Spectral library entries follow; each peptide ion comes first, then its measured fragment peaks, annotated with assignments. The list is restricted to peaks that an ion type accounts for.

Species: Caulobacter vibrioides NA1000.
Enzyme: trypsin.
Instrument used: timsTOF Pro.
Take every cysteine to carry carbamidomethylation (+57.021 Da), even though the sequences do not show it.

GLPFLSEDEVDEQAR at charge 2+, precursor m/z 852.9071
{1534.704, 1000} <y13>
{1704.810, 229} <prec>
{1177.495, 180} <y10>
{528.318, 178} <b5>
{415.234, 102} <b4>
{618.283, 97} <y5>
{500.322, 91} <a5>
{961.419, 75} <y8>
{1090.465, 70} <y9>
{358.212, 58} <int LPF>
{503.257, 54} <y4>
{717.354, 50} <y6>
{615.351, 48} <b6>
{1516.693, 45} <y13-H2O>
{846.394, 44} <y7>
{387.242, 40} <a4>
{445.243, 36} <int PFLS>
{374.214, 30} <y3>
{844.402, 28} <prec-NH3++>
{217.135, 26} <int PF-CO>
{744.391, 26} <b7>
{245.128, 26} <int PF>
{689.310, 24} <int PFLSED>
{1290.584, 23} <y11>
{574.286, 17} <int PFLSE>
{587.353, 16} <a6>
{726.380, 16} <b7-H2O>
{1437.667, 14} <y12>
{716.398, 11} <a7>
{645.798, 11} <y11++>
{246.158, 10} <y2>
P(correct): 0.99

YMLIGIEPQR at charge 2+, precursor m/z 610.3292
{699.378, 1000} <y6>
{812.461, 521} <y7>
{267.115, 350} <a2>
{925.547, 336} <y8>
{295.110, 259} <b2>
{408.195, 201} <b3>
{400.230, 166} <y3>
{529.274, 145} <y4>
{642.359, 122} <y5>
{383.206, 80} <y3-NH3>
{493.285, 26} <a4>
{1056.584, 21} <y9>
{521.281, 21} <b4>
{550.304, 20} <a5>
{578.299, 20} <b5>
{1219.646, 16} <prec>
{511.265, 15} <y4-H2O>
{415.238, 14} <int MLIG>
{227.174, 13} <int LI>
{691.388, 11} <b6>
{681.371, 10} <y6-H2O>
P(correct): 0.99

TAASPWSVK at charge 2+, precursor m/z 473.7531
{774.418, 1000} <y7>
{616.344, 663} <y5>
{703.380, 373} <y6>
{845.457, 300} <y8>
{371.170, 187} <int SPW>
{353.161, 123} <int SPW-H2O>
{519.296, 117} <y4>
{333.211, 86} <y3>
{230.112, 86} <int AAS>
{327.166, 64} <int AASP>
{756.404, 63} <y7-H2O>
{685.368, 58} <y6-H2O>
{343.186, 56} <y6-H2O++>
{470.243, 50} <int PWSV>
{244.128, 46} <b3>
{315.201, 31} <y3-H2O>
P(correct): 0.99

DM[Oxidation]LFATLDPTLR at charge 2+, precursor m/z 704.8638
{886.501, 1000} <y8>
{376.158, 885} <b3>
{263.069, 873} <b2>
{486.303, 862} <y4>
{815.468, 627} <y7>
{1033.576, 451} <y9>
{601.327, 325} <y5>
{348.161, 172} <a3>
{358.141, 143} <b3-H2O>
{594.260, 131} <b5>
{677.296, 131} <b6-H2O>
{523.222, 104} <b4>
{1146.654, 96} <y10>
{868.495, 85} <y8-H2O>
{869.484, 85} <y8-NH3>
{371.240, 84} <y3-H2O>
{479.231, 83} <int M[Oxidation]LFA>
{469.269, 76} <y4-NH3>
{399.227, 71} <y7-H2O++>
{695.314, 68} <b6>
P(correct): 0.99